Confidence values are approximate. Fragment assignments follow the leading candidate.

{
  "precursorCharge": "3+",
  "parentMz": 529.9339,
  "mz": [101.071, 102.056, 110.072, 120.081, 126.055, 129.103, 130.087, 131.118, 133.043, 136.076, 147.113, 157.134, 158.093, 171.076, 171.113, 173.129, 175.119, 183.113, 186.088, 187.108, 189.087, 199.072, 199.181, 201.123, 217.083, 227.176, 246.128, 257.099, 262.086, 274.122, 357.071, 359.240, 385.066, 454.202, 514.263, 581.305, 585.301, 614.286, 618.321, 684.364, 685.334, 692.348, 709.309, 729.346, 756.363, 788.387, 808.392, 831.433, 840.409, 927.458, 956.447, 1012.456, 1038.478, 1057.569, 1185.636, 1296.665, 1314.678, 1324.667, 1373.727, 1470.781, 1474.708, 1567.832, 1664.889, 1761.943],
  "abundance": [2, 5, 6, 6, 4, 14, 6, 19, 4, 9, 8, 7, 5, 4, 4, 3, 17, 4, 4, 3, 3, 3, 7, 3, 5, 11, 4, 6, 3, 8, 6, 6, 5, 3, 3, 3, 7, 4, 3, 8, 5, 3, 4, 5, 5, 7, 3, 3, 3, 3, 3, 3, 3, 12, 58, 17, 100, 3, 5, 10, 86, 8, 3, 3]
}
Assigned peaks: y1 +R at 175.12, y3 +AL at 359.24, y7 at 788.39, y9 +LR at 1057.57, y11 +GA at 1185.64, y12 +E at 1314.68, y13 +C[+57.0215] at 1474.71, b2 +LC[+57.0215] at 274.12, y1-NH3 at 158.09, y8-NH3 at 927.46, y12-H2O at 1296.67, y13-NH3(2+) at 729.35, b9-NH3 at 1012.46, a2 at 246.13, internal-NA at 186.09, Imm-E at 102.06, Imm-C(cam) at 133.04
First choice: LC[+57.0215]EGALRDNAEALR (0.99)
Chemical formula: C64H110N22O23S
Calculated mass: 1586.7835 Da
Error: -2.3 ppm
Taxon: Trypanosoma brucei
Measured neutral mass: 1586.780 Da
Order not shown by the fragments: G4-A5, L6-R7, D8-E11, A12-L13

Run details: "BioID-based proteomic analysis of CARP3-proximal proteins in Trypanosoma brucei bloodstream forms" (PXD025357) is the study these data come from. The origin of the sample is Trypanosoma brucei. Experimental condition: material: cells; time: bloodstream form. Proteins were subjected to digestion with trypsin. Acquisition instrument: Q Exactive. Fragments with a clear isotope pattern were recalculated as singly charged ions.